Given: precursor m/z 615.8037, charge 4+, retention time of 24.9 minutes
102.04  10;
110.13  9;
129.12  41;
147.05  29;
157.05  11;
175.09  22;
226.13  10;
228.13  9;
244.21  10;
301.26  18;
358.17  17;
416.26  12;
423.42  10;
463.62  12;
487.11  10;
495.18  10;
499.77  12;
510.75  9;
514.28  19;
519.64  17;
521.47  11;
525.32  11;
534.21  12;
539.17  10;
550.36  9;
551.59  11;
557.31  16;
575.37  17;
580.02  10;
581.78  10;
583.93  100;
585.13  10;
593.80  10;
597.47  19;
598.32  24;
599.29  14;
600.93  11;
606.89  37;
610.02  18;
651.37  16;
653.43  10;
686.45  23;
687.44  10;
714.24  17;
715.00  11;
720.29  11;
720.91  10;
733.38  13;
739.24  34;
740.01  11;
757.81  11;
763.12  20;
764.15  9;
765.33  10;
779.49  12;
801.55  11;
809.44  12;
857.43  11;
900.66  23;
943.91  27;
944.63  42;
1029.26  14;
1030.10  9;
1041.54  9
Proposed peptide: SSAGTGLSSGKRPSQEEDAQSVGPK (99%)
Modified residues: none | Theoretical neutral mass: 2459.1888 Da | Intensity explained: 33% | Bond coverage: 11 of 24 | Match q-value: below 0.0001 | Protein: Cryptochrome-1 (Cry1, P97784) | Protein positions: 575-599 | Stretches of unproven order: G4-T5, G6-L7, G10-P13, S14-E17, D18-V22
Fragment matches:
129.12 y1-H2O
147.05 y1
157.05 b2-H2O
175.09 b2
228.13 b3-H2O
244.21 y2
301.26 y3
593.80 b13^2
598.32 y6-NH3
600.93 y17^3
686.45 y7 or y13^2
720.29 y21^3 or a9
739.24 y22^3
801.55 y8
857.43 y16^2
900.66 y17^2
943.91 y18^2
1029.26 y20^2
1041.54 y10-H2O

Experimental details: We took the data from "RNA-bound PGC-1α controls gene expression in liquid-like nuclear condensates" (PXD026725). The sample was sourced from Mus musculus. The study asks how the C-terminal domain of the transcriptional coactivator PGC-1α binds RNA and assembles protein complexes in muscle cells. Recombinant His-tagged PGC-1α CTD was used to pull down interacting proteins from C2C12 myotube nuclear extracts, with or without RNase treatment, against no-bait controls; TMT proteomics was also performed. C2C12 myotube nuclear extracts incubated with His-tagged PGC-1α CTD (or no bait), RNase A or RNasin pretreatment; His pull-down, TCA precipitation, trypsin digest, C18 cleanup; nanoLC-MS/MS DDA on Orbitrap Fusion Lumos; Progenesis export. Cleaved with trypsin. MS2 resolution: low (0.5 m/z tolerance).